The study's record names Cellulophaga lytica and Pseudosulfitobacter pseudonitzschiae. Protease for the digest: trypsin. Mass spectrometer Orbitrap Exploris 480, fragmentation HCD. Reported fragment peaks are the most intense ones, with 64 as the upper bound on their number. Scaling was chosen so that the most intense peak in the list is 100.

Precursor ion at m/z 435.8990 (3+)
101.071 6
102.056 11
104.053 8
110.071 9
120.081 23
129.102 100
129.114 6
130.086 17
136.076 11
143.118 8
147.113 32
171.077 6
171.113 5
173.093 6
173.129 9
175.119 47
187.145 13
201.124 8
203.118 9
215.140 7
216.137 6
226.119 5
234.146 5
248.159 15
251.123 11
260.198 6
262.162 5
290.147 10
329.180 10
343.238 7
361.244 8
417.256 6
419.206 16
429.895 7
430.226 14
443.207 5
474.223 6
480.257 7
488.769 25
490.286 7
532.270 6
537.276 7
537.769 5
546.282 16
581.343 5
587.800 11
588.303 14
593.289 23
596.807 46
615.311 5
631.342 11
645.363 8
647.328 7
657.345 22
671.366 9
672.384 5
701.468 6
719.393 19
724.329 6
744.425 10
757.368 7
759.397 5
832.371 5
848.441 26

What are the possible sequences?
ITDKETQEITK
Posterior probability: 0.90

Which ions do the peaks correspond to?
- 101.071: imm Q
- 102.056: imm E
- 129.102: y1-18
- 130.086: y1-17
- 147.113: y1
- 187.145: a2
- 215.140: b2
- 248.159: y2
- 343.238: y3-18
- 361.244: y3
- 429.895: parent-18^3
- 430.226: parent-17^3
- 474.223: int(TDKE)
- 480.257: y8-17^2
- 488.769: y8^2
- 490.286: y4
- 537.276: y9-18^2
- 537.769: y9-17^2
- 546.282: y9^2
- 587.800: y10-18^2
- 588.303: y10-18^2 isotope
- 596.807: y10^2
- 719.393: y6
- 848.441: y7